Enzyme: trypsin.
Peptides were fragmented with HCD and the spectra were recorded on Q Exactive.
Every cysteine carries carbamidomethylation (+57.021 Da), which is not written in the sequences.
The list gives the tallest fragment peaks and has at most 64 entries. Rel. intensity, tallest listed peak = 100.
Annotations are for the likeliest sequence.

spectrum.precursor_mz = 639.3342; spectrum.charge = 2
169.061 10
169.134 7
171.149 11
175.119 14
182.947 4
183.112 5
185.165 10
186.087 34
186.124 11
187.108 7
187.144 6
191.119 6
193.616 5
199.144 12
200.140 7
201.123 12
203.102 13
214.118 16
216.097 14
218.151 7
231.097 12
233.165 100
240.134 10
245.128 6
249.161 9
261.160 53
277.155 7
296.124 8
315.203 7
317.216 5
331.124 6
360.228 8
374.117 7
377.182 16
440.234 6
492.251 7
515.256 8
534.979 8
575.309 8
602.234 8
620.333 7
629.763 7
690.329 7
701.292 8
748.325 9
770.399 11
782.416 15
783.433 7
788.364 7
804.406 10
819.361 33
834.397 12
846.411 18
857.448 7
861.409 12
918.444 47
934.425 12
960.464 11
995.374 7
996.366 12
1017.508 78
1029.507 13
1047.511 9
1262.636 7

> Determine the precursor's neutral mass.
Take the m/z, subtract 1.00728, multiply what remains by 2, and you get 1276.654 Da.

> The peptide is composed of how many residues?
Its length is 11 residues.

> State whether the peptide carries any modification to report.
No modifications to list.

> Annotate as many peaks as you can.
y2 +AK at 218.151, y3 +V at 317.216, y5 +EE at 575.309, y6 +D at 690.329, y7 +E at 819.361, y8 +V at 918.444, y9 +V at 1017.508, b2 +FI at 261.160, b3 +V at 360.228, y2-H2O at 200.140, y2-NH3 at 201.123, a2 at 233.165, int(VV-CO) at 171.149, int(VV) at 199.144, int(EDE) at 374.117

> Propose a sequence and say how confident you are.
FIVVEDEEVAK (high)

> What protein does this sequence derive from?
Chromosome partition protein Smc (smc, O66878), residues 540 to 550.

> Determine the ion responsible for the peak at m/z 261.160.
The ion observed at m/z 261.160 is b2. It represents the first 2 residues (FI), charge 1+.

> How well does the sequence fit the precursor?
-1.0 ppm, based on a calculated m/z of 639.3348.

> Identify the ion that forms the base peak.
What appears at m/z 233.165 is a2, namely the first 2 residues (FI), charge 1+, minus CO.